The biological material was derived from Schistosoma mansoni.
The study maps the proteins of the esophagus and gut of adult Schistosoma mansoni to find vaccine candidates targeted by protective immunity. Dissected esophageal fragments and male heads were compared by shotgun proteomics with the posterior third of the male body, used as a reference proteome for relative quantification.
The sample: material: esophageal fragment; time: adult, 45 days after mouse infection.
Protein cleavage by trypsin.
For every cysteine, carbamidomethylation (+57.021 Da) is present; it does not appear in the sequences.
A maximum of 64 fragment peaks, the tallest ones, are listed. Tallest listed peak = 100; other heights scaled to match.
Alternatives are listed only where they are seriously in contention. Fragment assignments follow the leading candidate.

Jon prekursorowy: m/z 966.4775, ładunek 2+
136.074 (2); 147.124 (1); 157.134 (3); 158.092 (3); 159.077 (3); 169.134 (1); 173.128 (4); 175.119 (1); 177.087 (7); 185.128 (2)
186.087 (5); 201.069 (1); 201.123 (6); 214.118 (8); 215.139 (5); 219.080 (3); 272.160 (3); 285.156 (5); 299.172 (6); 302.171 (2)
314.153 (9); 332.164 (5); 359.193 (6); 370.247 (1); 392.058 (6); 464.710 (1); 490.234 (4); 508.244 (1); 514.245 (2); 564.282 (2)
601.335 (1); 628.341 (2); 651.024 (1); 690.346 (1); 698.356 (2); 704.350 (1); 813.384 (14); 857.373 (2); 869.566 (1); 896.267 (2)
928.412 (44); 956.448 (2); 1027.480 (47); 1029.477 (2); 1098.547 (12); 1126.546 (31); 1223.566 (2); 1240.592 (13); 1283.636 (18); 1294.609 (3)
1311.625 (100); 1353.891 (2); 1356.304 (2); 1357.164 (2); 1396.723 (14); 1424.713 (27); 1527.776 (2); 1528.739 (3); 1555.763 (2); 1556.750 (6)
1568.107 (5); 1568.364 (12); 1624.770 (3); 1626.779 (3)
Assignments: y2 (177.087); y5 (508.244); b2 (185.128); b6 (698.356); b7 (813.384); b8 (928.412); b9 (1027.480); b9^2 (514.245); b10 (1126.546); b11 (1240.592); b12 (1311.625); b13 (1424.713); b14 (1555.763); y2-H2O (159.077); y3-H2O (272.160); y4-H2O (359.193); y5-H2O (490.234); b11-NH3 (1223.566); b12-NH3 (1294.609); b13-NH3^2 (704.350); b15-H2O (1624.770); a2 (157.134); a10 (1098.547); a12 (1283.636); a13 (1396.723); int. NA-CO (158.092); int. SL-CO (173.128); int. NA (186.087); int. MS-H2O (201.069); int. SL (201.123); int. VN (214.118); int. LT (215.139); int. MS (219.080); int. VNA (285.156); int. NAI (299.172); int. SLT (302.171); int. IMS-H2O (314.153); int. IMS (332.164)
Matches:
1) ALRENNDDVVNAIMSLTG (confident)
Molecular formula: C79H134N24O30S
Calculated mass: 1930.9418 Da
Share of listed intensity explained: 87%
Cleavages seen: 11 of 17
Protein's organism: Schistosoma mansoni
Precursor neutral mass: 1930.940 Da